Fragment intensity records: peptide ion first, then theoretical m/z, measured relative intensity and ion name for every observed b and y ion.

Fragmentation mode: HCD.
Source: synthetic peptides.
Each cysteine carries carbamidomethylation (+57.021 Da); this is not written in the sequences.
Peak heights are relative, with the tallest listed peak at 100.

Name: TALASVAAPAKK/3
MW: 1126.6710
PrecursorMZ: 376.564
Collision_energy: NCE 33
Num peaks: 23
147.113 10 y1
173.092 37 b2
222.152 26 y4^2
257.671 3 y5^2
275.208 28 y2
286.176 13 b3
293.190 2 y6^2
342.724 4 y7^2
346.245 14 y3
357.213 6 b4
386.240 6 y8^2
421.758 3 y9^2
443.298 100 y4
444.245 3 b5
478.300 1 y10^2
513.819 1 y11^2
514.335 28 y5
543.314 2 b6
585.372 47 y6
614.351 1 b7
684.440 8 y7
771.472 18 y8
842.509 10 y9

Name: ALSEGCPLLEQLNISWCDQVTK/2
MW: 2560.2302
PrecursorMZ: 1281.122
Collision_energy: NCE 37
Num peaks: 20
147.113 11 y1
185.128 36 b2
248.160 48 y2
272.160 15 b3
347.229 24 y3
401.203 9 b4
475.287 34 y4
590.314 31 y5
618.255 9 b6
715.308 9 b7
750.345 61 y6
828.392 11 b8
936.424 50 y7
1023.456 100 y8
1136.541 23 y9
1250.583 33 y10
1363.667 23 y11
1491.726 11 y12
1620.769 12 y13
1733.853 7 y14

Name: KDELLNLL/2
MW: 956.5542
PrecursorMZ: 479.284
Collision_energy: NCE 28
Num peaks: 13
132.102 59 y1
244.129 6 b2
245.186 31 y2
300.174 9 b5^2
357.195 11 b6^2
359.229 5 y3
373.172 4 b3
413.737 8 b7^2
472.313 2 y4
486.256 35 b4
599.340 41 b5
713.383 100 b6
826.467 54 b7